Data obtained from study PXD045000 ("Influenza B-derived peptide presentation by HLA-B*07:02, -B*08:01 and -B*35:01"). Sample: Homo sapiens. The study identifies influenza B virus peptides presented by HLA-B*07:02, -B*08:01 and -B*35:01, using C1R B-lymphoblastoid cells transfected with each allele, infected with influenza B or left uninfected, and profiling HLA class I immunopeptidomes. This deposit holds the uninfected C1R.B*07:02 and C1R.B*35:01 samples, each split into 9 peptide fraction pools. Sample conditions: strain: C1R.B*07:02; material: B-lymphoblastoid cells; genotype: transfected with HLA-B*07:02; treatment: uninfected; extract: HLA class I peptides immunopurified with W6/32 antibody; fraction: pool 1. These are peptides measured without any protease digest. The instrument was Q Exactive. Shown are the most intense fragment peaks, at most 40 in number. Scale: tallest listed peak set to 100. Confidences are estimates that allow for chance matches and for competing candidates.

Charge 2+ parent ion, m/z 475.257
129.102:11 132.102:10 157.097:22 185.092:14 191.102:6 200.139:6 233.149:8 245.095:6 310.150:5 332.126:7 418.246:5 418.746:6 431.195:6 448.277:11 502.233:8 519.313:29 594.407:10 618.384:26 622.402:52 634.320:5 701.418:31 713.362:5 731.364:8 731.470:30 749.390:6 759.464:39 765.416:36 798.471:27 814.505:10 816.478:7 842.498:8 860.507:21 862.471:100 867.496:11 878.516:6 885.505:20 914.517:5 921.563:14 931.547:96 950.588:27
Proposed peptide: SPM[Oxidation]VAKSTL (almost certain)
Mods: oxidation on M3; Elemental formula: C40H72N10O14S; Theoretical neutral mass: 948.4950 Da; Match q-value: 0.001; Protein match: Ribonucleoside-diphosphate reductase large subunit (RRM1, P23921); Stretches of unproven order: K6-S7
Peak assignments: 862.471 (y8) | 765.416 (y7) | 701.418 (y7-CH4SO) | 519.313 (y5) | 798.471 (y8-CH4SO) | 618.384 (y6) | 157.097 (a2) | 185.092 (b2) | 448.277 (y4) | 132.102 (y1) | 233.149 (y2) | 502.233 (b5) | 332.126 (b3) | 431.195 (b4)